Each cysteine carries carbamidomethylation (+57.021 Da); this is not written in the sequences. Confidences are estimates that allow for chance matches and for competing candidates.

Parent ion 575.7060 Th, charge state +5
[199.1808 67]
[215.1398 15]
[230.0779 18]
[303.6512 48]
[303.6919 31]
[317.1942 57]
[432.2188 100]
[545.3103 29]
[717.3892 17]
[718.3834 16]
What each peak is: 317.1942 is y3, 432.2188 is y4, 545.3103 is y5, 717.3892 is y7, 199.1808 is a2, 215.1398 is int TI, 230.0779 is int ND
Proposed sequence: LINDVTIIDDFAHHPTEIIATLDAAR - about even
Measured neutral mass: 2873.494 Da

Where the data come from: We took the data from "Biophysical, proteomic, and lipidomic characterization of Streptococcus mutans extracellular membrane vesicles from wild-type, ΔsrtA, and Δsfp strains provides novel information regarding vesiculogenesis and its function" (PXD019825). Source species: Streptococcus mutans serotype C. Sample details: material: cytoplasmic membrane; medium: Terleckyj defined medium; genotype: wild type. Peptides were produced with trypsin as the protease. Tandem mass spectra were obtained on Q Exactive HF.